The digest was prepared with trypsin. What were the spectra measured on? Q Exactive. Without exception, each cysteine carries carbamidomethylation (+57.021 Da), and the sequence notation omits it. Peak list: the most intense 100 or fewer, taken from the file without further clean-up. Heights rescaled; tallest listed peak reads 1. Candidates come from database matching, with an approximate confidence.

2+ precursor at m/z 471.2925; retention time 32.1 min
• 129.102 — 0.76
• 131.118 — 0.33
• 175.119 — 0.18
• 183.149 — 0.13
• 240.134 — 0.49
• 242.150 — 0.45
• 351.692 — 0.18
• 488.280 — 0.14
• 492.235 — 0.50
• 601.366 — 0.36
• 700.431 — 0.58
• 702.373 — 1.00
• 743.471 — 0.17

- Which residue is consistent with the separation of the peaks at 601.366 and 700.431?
  The gap comes to 99.065. The residue that fits is valine (V), residue mass 99.068.

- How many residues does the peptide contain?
  Residues: 8.

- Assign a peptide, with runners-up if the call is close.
    LQVLEIAR (confidence 99%)

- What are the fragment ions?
  175.119 y(1)+; 488.280 y(4)+; 601.366 y(5)+; 700.431 y(6)+; 242.150 b(2)+

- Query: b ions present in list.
  b2.

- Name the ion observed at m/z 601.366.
  The peak at m/z 601.366 is assigned to y(5)+, which represents the last 5 residues (LEIAR), charge 1+.

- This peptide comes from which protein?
  CorA family Mg2+ transporter protein (BN1205_106610, V4Z508), residues 308 to 315.

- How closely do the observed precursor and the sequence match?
  Computed m/z 471.2926, giving -0.1 ppm error.